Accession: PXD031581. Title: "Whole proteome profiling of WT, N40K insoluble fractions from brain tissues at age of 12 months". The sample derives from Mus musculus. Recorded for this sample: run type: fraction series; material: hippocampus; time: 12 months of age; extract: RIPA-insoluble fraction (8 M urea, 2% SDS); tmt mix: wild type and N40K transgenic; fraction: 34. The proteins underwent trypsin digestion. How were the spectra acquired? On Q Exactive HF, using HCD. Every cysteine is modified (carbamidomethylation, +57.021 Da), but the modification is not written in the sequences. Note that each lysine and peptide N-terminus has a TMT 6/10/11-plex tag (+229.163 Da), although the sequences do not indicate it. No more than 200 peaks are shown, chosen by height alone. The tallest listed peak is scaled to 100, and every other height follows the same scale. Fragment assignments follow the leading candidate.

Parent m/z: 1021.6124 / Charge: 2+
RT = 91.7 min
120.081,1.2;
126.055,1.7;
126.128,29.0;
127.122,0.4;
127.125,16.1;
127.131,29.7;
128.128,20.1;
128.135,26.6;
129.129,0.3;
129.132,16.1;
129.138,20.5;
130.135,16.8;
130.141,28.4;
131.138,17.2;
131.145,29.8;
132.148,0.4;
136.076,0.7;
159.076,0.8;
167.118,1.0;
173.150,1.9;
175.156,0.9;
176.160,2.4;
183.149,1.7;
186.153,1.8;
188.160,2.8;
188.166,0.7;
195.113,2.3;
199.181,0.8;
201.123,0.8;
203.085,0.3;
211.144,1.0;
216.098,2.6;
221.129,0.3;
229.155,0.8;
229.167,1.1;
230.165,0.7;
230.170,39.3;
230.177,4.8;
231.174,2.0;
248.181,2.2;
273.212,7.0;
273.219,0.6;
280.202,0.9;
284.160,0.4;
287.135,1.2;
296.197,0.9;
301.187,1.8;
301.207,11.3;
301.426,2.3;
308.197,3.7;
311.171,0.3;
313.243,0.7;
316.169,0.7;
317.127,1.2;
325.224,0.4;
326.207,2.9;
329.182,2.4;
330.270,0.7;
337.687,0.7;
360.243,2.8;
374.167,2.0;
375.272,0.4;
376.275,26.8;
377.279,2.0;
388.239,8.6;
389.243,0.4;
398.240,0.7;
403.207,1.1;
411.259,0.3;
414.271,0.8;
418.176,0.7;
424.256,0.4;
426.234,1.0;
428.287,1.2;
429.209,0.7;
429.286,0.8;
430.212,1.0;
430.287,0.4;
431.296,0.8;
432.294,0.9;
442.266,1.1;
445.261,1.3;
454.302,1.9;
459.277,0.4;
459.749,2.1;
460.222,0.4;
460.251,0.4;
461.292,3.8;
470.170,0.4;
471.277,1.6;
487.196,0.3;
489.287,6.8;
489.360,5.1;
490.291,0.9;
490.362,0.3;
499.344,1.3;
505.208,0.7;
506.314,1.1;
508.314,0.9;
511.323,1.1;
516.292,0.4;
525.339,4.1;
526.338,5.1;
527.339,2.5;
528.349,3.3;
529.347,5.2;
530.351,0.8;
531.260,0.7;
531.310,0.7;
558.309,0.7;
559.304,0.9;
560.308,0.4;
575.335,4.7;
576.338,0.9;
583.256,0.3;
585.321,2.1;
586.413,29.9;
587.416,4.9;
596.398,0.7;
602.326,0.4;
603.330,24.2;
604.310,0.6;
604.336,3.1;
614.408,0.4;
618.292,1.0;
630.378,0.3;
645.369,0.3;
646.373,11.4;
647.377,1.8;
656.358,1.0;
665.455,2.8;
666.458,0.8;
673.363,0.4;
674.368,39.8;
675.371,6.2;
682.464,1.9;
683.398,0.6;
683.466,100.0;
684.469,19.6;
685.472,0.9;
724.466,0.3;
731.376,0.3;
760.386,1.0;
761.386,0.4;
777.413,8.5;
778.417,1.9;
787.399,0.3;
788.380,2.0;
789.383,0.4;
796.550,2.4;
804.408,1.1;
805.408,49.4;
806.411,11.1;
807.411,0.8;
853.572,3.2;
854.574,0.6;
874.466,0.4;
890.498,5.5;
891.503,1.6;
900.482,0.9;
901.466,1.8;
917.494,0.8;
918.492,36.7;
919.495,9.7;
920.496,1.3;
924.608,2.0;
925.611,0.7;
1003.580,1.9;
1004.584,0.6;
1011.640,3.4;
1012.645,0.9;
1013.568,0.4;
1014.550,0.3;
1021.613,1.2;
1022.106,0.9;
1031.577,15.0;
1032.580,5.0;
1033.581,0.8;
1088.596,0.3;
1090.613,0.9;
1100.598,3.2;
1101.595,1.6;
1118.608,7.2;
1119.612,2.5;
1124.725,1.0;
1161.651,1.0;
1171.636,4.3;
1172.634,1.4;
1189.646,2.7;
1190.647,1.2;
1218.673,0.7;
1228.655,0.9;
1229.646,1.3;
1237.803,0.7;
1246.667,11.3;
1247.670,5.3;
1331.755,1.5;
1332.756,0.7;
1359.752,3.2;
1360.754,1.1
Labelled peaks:
* 126.128 = reporter ion
* 127.122 = reporter ion
* 127.125 = reporter ion
* 127.131 = reporter ion
* 128.128 = reporter ion
* 128.135 = reporter ion
* 129.129 = reporter ion
* 129.132 = reporter ion
* 129.138 = reporter ion
* 130.135 = reporter ion
* 130.141 = reporter ion
* 131.138 = reporter ion
* 131.145 = reporter ion
* 132.148 = reporter ion isotope
* 159.076 = SA internal
* 167.118 = PP-CO internal
* 183.149 = LP-CO internal
* 195.113 = PP internal
* 201.123 = IS internal
* 203.085 = AM internal
* 211.144 = LP internal
* 216.098 = TN internal
* 230.170 = whole tag
* 231.174 = whole tag isotope
* 273.212 = a1
* 287.135 = TNA internal
* 301.207 = b1
* 308.197 = LPP internal
* 316.169 = AML internal
* 317.127 = NAM internal
* 329.182 = ISAG internal
* 360.243 = a2
* 374.167 = STNA internal
* 376.275 = y1
* 377.279 = y1 isotope
* 388.239 = b2
* 389.243 = b2 isotope
* 418.176 = TNAM internal
* 430.212 = NAML internal
* 461.292 = a3
* 471.277 = b3-H2O
* 489.287 = b3
* 489.360 = y2
* 490.291 = b3 isotope
* 490.362 = y2 isotope
* 575.335 = a4
* 576.338 = a4 isotope
* 585.321 = b4-H2O
* 586.413 = y3
* 587.416 = y3 isotope
* 603.330 = b4
* 604.336 = b4 isotope
* 646.373 = a5
* 647.377 = a5 isotope
* 656.358 = b5-H2O
* 665.455 = y4-H2O
* 666.458 = y4-H2O isotope
* 674.368 = b5
* 675.371 = b5 isotope
* 683.466 = y4
* 684.469 = y4 isotope
* 685.472 = y4 2nd isotope
* 777.413 = a6
* 778.417 = a6 isotope
* 787.399 = b6-H2O
* 788.380 = b6-NH3
* 789.383 = b6-NH3 isotope
* 796.550 = y5
* 805.408 = b6
* 806.411 = b6 isotope
* 807.411 = b6 2nd isotope
* 853.572 = y6
* 854.574 = y6 isotope
* 890.498 = a7
* 891.503 = a7 isotope
* 900.482 = b7-H2O
* 901.466 = b7-NH3
* 918.492 = b7
* 919.495 = b7 isotope
* 920.496 = b7 2nd isotope
* 924.608 = y7
* 925.611 = y7 isotope
* 1003.580 = a8
* 1004.584 = a8 isotope
* 1011.640 = y8
* 1012.645 = y8 isotope
* 1013.568 = b8-H2O
* 1014.550 = b8-NH3
* 1021.613 = precursor++
* 1022.106 = precursor++ isotope
* 1031.577 = b8
* 1032.580 = b8 isotope
* 1033.581 = b8 2nd isotope
* 1090.613 = a9
* 1100.598 = b9-H2O
* 1101.595 = b9-H2O isotope
* 1118.608 = b9
* 1119.612 = b9 isotope
* 1124.725 = y9
* 1161.651 = a10
* 1171.636 = b10-H2O
* 1172.634 = b10-H2O isotope
* 1189.646 = b10
* 1190.647 = b10 isotope
* 1218.673 = a11
* 1228.655 = b11-H2O
* 1229.646 = b11-NH3
* 1237.803 = y10
* 1246.667 = b11
* 1247.670 = b11 isotope
* 1331.755 = a12
* 1332.756 = a12 isotope
* 1359.752 = b12
* 1360.754 = b12 isotope
Likeliest peptide: ASTNAMLISAGLPPLK [0.99]
Theoretical neutral mass: 2041.2011 Da | Error: +4.5 ppm | Intensity explained: 90% | Bonds covered: 15 of 15 | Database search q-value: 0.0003 | Taxon: Mus musculus | Precursor neutral mass: 2041.210 Da | Stretches of unproven order: none